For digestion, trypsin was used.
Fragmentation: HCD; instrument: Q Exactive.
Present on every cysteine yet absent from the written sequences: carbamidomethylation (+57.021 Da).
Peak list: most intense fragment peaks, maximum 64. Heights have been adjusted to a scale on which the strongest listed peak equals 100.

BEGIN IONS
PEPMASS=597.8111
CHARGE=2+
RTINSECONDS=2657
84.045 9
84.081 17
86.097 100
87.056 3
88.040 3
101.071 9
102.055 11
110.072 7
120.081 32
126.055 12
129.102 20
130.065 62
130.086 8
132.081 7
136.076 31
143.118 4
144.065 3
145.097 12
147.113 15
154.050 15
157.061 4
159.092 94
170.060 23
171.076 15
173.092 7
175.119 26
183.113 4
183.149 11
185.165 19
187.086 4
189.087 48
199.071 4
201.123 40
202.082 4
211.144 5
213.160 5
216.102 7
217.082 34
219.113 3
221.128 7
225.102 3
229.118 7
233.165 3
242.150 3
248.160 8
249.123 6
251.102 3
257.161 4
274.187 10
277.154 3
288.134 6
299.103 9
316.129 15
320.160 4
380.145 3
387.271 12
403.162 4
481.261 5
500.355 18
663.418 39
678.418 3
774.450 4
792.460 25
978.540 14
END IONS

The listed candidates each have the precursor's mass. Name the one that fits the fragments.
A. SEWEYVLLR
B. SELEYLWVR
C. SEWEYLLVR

Choice C (SEWEYLLVR).

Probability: 99%
Fragment matches:
* 86.097 = Imm-L/I
* 159.092 = Imm-W
* 189.087 = a2
* 663.418 = y5
* 217.082 = b2
* 136.076 = Imm-Y
* 175.119 = y1
* 792.460 = y6
* 185.165 = int LV-CO
* 500.355 = y4
* 316.129 = int EW
* 978.540 = y7
* 387.271 = y3
* 102.055 = Imm-E
* 274.187 = y2
* 84.045 = Imm-E-H2O
* 288.134 = int EW-CO
* 213.160 = int LV
* 481.261 = y7-NH3++
* 774.450 = y6-H2O
* 257.161 = y2-NH3
* 403.162 = b3
* 199.071 = b2-H2O
* 277.154 = int YL